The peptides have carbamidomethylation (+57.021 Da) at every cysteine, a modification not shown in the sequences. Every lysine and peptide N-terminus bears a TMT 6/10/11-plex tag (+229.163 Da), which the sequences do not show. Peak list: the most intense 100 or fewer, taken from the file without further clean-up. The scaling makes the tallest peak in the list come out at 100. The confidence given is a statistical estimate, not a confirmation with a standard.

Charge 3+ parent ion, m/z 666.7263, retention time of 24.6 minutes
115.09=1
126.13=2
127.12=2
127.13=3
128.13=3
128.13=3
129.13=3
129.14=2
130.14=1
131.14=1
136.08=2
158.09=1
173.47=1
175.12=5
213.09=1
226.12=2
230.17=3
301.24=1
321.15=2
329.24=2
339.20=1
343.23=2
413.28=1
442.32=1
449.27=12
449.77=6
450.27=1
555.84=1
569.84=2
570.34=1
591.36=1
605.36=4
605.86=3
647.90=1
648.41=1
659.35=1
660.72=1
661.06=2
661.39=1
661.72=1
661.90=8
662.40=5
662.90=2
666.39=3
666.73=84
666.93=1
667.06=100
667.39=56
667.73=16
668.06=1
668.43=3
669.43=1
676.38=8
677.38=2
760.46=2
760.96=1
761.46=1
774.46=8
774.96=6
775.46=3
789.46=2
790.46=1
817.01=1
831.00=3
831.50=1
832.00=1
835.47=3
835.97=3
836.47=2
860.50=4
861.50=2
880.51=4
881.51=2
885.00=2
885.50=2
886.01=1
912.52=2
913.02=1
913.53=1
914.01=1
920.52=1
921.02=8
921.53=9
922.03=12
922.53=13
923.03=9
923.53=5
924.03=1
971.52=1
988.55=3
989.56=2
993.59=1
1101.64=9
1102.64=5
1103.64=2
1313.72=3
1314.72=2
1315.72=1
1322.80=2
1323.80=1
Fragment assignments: 175.12 is y1, 676.38 is y5, 789.46 is y6, 860.50 is y7, 988.55 is y8, 1101.64 is y9, 1313.72 is y11, 835.47 is y14²⁺, 329.24 is b1, 442.32 is b2, 343.23 is b4²⁺, 449.27 is b6²⁺, 569.84 is b8²⁺, 605.36 is b9²⁺, 1322.80 is b10, 661.90 is b10²⁺, 774.46 is b12²⁺, 831.00 is b13²⁺, 158.09 is y1-NH3, 321.15 is y2-NH3, 659.35 is y5-NH3, 971.52 is y8-NH3, 668.43 is b4-NH3, 880.51 is b6-NH3, 993.59 is b7-NH3, 301.24 is a1, 660.72 is precursor-H2O³⁺, 661.06 is precursor-NH3³⁺, 666.73 is precursor³⁺, 213.09 is int(PD), 226.12 is int(PQ), 339.20 is int(LPQ), 136.08 is immonium Y, 230.17 is intact tag, 126.13 is reporter ion, 127.12 is reporter ion, 127.13 is reporter ion, 128.13 is reporter ion, 128.13 is reporter ion, 129.13 is reporter ion, 129.14 is reporter ion, 130.14 is reporter ion, 131.14 is reporter ion, 449.77 is b6²⁺ M+1, 450.27 is b6²⁺ M+2, 570.34 is b8²⁺ M+1, 605.86 is b9²⁺ M+1, 661.39 is precursor-NH3³⁺ M+1, 661.72 is precursor-NH3³⁺ M+2, 662.40 is b10²⁺ M+1, 662.90 is b10²⁺ M+2, 667.06 is precursor³⁺ M+1, 667.39 is precursor³⁺ M+2, 667.73 is precursor³⁺ M+3, 669.43 is b4-NH3 M+1, 677.38 is y5 M+1, 774.96 is b12²⁺ M+1, 775.46 is b12²⁺ M+2, 790.46 is y6 M+1, 831.50 is b13²⁺ M+1, 832.00 is b13²⁺ M+2, 835.97 is y14²⁺ M+1, 836.47 is y14²⁺ M+2, 861.50 is y7 M+1, 881.51 is b6-NH3 M+1, 989.56 is y8 M+1, 1102.64 is y9 M+1, 1103.64 is y9 M+2, 1314.72 is y11 M+1, 1315.72 is y11 M+2, 1323.80 is b10 M+1
Leading candidate: VLSRPDIQALPQIYR
Estimated confidence: 99%
Calculated mass: 1997.1625 Da | Precursor mass error: -2.7 ppm | Bonds covered: 11 of 14 | Protein: Prohibitin (CTHT_0057460, G0SCJ5) | Protein's organism: Chaetomium thermophilum | Stretches of unproven order: S3-R4, P5-D6, P11-Q12

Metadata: Taxonomy: Thermochaetoides thermophila. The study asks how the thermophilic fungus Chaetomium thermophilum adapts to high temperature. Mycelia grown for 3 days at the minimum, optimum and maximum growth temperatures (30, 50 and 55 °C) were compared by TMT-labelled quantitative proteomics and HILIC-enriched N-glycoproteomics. Proteolysis: trypsin. Fragmentation: HCD; instrument: Q Exactive Plus.